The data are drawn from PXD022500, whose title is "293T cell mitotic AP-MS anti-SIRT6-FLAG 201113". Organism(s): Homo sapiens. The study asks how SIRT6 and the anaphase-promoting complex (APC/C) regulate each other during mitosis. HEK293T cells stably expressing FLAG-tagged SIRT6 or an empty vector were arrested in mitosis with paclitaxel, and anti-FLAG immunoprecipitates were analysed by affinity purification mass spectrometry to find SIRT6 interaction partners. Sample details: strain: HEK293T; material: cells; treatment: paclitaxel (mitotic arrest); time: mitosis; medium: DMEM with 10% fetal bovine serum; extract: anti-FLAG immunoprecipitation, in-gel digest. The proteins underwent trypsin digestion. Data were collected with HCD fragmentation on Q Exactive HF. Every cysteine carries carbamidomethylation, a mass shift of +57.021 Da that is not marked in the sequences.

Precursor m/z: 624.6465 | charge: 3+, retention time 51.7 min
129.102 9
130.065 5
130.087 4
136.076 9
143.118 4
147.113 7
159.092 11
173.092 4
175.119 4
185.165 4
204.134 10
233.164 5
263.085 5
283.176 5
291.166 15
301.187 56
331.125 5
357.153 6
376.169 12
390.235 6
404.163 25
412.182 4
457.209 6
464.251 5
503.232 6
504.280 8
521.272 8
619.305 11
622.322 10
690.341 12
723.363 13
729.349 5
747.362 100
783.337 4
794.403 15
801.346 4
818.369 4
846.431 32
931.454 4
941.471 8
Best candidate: WSTISENLFATTGYPGK
Probability correct: 0.99
Lower-ranked matches: nothing close
Modifications: none | Precursor mass error: +4.0 ppm | Share of listed intensity explained: 41% | Bonds covered: 10 of 16 | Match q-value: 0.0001 | From protein: Nucleoporin Nup37 (NUP37, Q8NFH4) | Position in protein: 259-275 | Measured neutral mass: 1870.918 Da | Order not shown by the fragments: W1-N7
Matched peaks: 147.113 -> y1 | 204.134 -> y2 | 301.187 -> y3 | 464.251 -> y4 | 521.272 -> y5 | 622.322 -> y6 | 723.363 -> y7 | 794.403 -> y8 | 941.471 -> y9 | 818.369 -> b7 | 931.454 -> b8 | 129.102 -> y1-H2O | 130.087 -> y1-NH3 | 283.176 -> y3-H2O | 357.153 -> b3-H2O | 801.346 -> b7-NH3 | 331.125 -> int(SEN) | 136.076 -> Imm-Y | 159.092 -> Imm-W